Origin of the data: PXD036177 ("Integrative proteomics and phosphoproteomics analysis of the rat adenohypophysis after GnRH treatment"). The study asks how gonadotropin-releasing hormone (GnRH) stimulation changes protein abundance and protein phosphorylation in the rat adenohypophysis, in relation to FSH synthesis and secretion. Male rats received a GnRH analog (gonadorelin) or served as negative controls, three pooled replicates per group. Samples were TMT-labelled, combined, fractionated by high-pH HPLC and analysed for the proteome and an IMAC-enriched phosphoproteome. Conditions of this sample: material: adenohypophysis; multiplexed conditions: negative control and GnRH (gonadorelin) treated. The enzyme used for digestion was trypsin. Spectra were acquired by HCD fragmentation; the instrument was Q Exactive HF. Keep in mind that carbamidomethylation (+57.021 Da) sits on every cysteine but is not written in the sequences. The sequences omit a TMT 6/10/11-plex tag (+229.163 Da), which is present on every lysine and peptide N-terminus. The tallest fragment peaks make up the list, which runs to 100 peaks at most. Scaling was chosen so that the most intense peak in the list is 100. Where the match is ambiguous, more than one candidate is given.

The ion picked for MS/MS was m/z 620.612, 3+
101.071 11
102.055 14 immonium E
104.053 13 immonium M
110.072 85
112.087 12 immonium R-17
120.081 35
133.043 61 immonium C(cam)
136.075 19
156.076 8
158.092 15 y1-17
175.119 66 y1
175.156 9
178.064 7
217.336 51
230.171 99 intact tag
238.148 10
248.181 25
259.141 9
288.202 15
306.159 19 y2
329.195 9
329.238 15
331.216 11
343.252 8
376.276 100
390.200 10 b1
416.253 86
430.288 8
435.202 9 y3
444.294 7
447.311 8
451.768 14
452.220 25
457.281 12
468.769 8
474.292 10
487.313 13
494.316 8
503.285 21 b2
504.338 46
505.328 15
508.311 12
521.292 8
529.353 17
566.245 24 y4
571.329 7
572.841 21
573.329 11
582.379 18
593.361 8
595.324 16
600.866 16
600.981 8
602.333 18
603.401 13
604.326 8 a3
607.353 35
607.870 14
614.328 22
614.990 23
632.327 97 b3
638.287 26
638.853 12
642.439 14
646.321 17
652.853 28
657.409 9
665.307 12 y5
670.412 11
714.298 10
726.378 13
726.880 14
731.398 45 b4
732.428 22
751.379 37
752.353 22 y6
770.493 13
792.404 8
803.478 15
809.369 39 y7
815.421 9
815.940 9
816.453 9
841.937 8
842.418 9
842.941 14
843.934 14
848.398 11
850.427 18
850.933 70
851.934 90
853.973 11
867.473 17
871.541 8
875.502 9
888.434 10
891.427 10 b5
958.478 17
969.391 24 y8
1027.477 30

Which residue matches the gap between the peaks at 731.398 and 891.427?
The gap amounts to 160.029; the matching residue is cysteine (C) with carbamidomethylation at residue mass 160.031.

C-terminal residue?
R = arginine.

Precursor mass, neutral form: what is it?
1858.814 Da, which is the difference m/z − 1.00728 multiplied by 3.

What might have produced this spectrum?
CIEVCCGSVMEMR (99%)

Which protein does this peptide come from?
Sodium/potassium-transporting ATPase subunit alpha-1 (Atp1a1, P06685), residues 459 to 471 (not unique: other genes encoding it, 1).

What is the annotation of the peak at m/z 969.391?
The annotation at m/z 969.391 is y8, which stands for the last 8 residues (CGSVMEMR), charge 1+.